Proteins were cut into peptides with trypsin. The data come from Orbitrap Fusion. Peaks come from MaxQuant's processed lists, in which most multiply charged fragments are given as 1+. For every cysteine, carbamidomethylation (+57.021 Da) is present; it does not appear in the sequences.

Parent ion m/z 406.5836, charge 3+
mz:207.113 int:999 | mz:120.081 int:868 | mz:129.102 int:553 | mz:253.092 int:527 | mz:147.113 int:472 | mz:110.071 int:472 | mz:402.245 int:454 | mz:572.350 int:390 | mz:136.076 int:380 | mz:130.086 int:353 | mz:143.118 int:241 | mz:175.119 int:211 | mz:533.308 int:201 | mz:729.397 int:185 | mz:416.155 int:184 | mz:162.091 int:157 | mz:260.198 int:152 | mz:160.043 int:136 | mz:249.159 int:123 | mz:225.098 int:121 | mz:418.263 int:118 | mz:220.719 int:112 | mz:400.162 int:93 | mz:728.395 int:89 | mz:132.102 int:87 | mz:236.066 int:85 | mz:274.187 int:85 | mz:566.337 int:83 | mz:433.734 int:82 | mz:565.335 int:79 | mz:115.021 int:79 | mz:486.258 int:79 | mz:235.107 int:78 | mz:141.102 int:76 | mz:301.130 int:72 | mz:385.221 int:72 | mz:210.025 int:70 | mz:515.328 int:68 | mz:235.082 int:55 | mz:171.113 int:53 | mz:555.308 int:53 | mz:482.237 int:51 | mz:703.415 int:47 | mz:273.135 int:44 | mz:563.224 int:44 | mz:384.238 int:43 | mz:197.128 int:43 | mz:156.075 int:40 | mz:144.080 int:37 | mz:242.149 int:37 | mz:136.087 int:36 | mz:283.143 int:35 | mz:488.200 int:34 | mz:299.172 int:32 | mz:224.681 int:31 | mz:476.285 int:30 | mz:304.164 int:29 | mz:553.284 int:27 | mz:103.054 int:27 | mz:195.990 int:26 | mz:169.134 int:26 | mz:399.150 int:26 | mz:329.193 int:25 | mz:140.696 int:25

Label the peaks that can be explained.
175.119 = y1 +R | 274.187 = y2 +V | 402.245 = y3 +Q | 515.328 = y4 +I | 572.350 = y5 +G | 476.285 = b4 | 533.308 = b5 +G | 703.415 = b7 +LG | 384.238 = y3-H2O | 385.221 = y3-NH3 | 242.149 = internal LAG | 299.172 = internal GIQ | 136.076 = imm Y

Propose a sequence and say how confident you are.
KYLAGLGIQVR
Probability: 0.99
Also possible: none close

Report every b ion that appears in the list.
b4, b5 and b7.

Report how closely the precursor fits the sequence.
From the calculated m/z, 406.5837, an error of -0.2 ppm follows.